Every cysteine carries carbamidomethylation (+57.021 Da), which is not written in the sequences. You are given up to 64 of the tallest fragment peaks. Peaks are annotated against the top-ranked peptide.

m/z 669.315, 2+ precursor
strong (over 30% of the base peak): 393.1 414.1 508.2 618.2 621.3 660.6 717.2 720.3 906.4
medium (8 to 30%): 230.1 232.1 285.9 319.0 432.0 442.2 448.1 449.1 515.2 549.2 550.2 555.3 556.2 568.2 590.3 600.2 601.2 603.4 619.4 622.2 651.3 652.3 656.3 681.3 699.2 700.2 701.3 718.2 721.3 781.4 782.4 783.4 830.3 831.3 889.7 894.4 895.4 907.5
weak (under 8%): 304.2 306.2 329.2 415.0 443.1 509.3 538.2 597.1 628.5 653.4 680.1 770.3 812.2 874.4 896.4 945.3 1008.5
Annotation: 306.2 = y2 +MR, 393.1 = y3 +S, 508.2 = y4 +D, 621.3 = y5 +I, 720.3 = y6 +V, 906.4 = y7 +W, 568.2 = y9++ +TQ, 304.2 = b3 +SDT, 432.0 = b4 +Q, 618.2 = b5 +W, 717.2 = b6 +V, 830.3 = b7 +I, 945.3 = b8 +D, 414.1 = b4-H2O, 600.2 = b5-H2O, 699.2 = b6-H2O, 700.2 = b6-NH3, 660.6 = precursor-H2O++, 509.3 = y4 M+1, 619.4 = b5 M+1, 622.2 = y5 M+1, 701.3 = b6-NH3 M+1, 718.2 = b6 M+1, 721.3 = y6 M+1, 831.3 = b7 M+1, 907.5 = y7 M+1
Plausible peptides:
1. SDTQWVIDSMR (99%)
Modified residues: none
Chemical formula: C56H88N16O20S
Calculated monoisotopic mass: 1336.6082 Da
Backbone bonds with an ion: 8 of 10
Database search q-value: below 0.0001
Organism: Escherichia coli
Measured neutral mass: 1336.615 Da

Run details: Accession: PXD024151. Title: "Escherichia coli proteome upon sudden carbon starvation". The biological material was derived from Escherichia coli. The sample: material: cells. The enzyme used for digestion was trypsin. The mass spectrometer used was LTQ Orbitrap Elite, with CID as the fragmentation method. The fragment scans are low resolution (about ±0.5 m/z).